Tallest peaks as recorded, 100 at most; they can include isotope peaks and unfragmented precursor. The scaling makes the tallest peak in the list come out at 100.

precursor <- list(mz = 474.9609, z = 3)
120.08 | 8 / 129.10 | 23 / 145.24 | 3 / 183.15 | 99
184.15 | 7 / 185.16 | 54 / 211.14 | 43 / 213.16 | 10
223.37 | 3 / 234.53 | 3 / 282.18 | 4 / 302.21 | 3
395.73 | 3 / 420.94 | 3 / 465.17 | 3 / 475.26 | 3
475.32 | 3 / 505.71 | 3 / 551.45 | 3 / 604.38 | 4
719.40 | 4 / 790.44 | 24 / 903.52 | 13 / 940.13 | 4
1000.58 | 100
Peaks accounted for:
1000.58  y9
183.15  PL-CO internal
185.16  a2
211.14  PL internal
790.44  y7
903.52  y8
213.16  b2
184.15  PL-CO internal isotope
719.40  y6
604.38  y5
282.18  PLA internal
395.73  y7²⁺
Rank 1: LVPLPLADSTKIR
How sure: very high
Runners-up: none
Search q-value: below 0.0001; Taxon: Nitrososphaera viennensis; Residues the ladder does not order: L1-V2, P3-L4, S9-R13

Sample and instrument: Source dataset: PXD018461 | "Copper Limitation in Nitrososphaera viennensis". The origin of the sample is Nitrososphaera viennensis EN76. Sample conditions: strain: EN76; material: cells; treatment: copper limitation (TETA chelator); time: 13 days; extract: TRIzol protein extract. Proteins were proteolysed with trypsin. Mass spectrometer used: Q Exactive Plus. Fragment m/z values are singly charged equivalents where a charge could be assigned, and as recorded otherwise.